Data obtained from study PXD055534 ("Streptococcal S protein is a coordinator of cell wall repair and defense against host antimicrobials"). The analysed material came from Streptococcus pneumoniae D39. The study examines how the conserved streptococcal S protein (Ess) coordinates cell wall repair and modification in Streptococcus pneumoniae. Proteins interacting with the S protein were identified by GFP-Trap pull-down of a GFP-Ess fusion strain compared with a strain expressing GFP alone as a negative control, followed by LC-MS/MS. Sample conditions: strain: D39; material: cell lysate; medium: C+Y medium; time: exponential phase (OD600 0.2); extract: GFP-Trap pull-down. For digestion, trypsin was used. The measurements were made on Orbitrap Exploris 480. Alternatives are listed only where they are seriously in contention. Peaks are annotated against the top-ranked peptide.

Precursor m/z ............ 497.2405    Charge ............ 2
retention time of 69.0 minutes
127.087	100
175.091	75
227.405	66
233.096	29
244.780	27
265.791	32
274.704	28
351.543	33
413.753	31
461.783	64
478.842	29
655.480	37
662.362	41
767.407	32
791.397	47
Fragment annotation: [(662.362, "y6"), (791.397, "y7 +E"), (175.091, "a2")]
Best hit: AMEAAELMK (good)
Modified residues: none
Calculated monoisotopic mass: 992.4671 Da
Precursor mass error: -0.6 ppm
Share of listed intensity explained: 24%
Bonds covered: 2 of 8
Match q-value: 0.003
Protein match: Acetyl-coenzyme A carboxylase carboxyl transferase subunit alpha (accA, Q04M48)
Precursor neutral mass: 992.466 Da
Stretches of unproven order: A1-M2, A4-K9